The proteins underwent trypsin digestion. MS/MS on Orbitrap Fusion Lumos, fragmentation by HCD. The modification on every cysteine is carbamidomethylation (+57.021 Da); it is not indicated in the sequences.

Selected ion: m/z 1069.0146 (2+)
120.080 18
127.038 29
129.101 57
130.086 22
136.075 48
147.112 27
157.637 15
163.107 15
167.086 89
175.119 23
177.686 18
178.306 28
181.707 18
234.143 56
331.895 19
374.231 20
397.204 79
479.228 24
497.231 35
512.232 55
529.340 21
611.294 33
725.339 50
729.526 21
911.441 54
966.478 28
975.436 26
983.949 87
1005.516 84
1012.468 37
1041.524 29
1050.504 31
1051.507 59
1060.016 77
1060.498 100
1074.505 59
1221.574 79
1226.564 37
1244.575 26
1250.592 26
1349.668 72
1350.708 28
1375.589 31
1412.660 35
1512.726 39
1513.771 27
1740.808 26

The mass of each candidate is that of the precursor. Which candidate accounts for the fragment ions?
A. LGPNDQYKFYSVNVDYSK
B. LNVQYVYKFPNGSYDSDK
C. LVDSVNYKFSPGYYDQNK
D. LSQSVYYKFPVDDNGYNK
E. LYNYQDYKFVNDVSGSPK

LGPNDQYKFYSVNVDYSK, labeled A.

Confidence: very high
Explained peaks: {"120.08": "imm(F)", "129.10": "y1-H2O+", "130.09": "y1-NH3+", "136.08": "imm(Y)", "147.11": "y1+", "234.14": "y2+", "397.20": "y3+", "479.23": "b5-H2O+", "497.23": "b5+", "512.23": "y4+", "611.29": "y5+", "725.34": "y6+", "911.44": "y8+", "975.44": "y16-NH3++", "983.95": "y16++", "1012.47": "y17++", "1060.02": "parent-H2O++", "1060.50": "parent-NH3++", "1074.51": "y9+", "1221.57": "y10+", "1226.56": "b10+", "1349.67": "y11+", "1412.66": "b12+", "1512.73": "y12+", "1740.81": "b15+"}